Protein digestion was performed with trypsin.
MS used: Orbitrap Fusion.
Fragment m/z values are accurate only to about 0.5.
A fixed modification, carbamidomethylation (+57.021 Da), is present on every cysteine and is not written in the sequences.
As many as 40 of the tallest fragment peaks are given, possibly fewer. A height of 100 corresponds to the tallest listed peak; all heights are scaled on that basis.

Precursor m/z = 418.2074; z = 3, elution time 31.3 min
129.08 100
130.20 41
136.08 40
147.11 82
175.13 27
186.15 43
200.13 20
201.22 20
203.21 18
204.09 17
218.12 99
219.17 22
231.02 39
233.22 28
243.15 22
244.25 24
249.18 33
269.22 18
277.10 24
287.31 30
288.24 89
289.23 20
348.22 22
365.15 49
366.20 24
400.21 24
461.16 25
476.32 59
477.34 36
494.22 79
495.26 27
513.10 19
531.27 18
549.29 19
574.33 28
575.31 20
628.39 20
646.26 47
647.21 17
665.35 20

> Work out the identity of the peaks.
147.11: y1
218.12: y2
365.15: y3
494.22: y4
186.15: b2
531.27: b5
646.26: b6
129.08: y1-18
200.13: y2-18
348.22: y3-17
269.22: b3-18
495.26: y4 M+1
647.21: b6 M+1

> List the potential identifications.
1. GKTEDDIEFAK	almost certain, 99%

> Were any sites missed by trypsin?
The chain stayed uncut after K2, which makes 1.

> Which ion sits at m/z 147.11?
At m/z 147.11: y1, corresponding to the last residue (K), charge 1+.